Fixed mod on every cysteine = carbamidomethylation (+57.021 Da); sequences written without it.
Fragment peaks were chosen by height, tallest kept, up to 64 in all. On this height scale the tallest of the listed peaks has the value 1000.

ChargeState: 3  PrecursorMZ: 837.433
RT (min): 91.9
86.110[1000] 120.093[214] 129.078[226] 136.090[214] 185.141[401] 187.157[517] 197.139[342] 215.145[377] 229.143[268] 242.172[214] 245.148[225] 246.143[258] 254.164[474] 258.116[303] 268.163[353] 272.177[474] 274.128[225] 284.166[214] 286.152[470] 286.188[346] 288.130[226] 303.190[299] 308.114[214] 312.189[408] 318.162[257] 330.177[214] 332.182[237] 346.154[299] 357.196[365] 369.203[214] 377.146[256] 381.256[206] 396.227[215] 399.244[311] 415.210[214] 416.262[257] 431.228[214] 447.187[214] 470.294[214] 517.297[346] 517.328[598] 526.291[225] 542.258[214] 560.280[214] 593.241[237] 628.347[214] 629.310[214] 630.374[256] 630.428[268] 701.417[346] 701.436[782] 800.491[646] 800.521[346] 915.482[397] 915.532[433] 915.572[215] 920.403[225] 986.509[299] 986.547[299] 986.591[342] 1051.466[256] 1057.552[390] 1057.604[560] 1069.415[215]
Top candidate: LTLDTFCSMLGTLAADVALTLGAR (fairly confident)
Modifications: only the fixed ones | Matched intensity: 27% | Bond coverage: 9 of 23 | Protein: Glucokinase (glk, O25731) | Protein positions: 246-269 | Taxon: Helicobacter pylori | Observed mass: 2509.277 Da | Residues whose order the peaks leave open: L1-T2, L3-L13, L21-R24
Peaks accounted for: 701.436 y7+, 800.491 y8+, 1057.604 y11+, 286.152 y3-NH3+, 915.532 y9+, 215.145 b2+, 517.297 y5+, 399.244 y4-NH3+, 986.547 y10+, 416.262 y4+, 630.374 y6+, 1051.466 b9-H2O+, 526.291 b5-H2O+, 920.403 b8-H2O+

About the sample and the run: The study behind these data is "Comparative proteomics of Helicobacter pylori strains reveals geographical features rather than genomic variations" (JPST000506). Recorded for this sample: organism: Helicobacter pylori. Digestion protease: trypsin.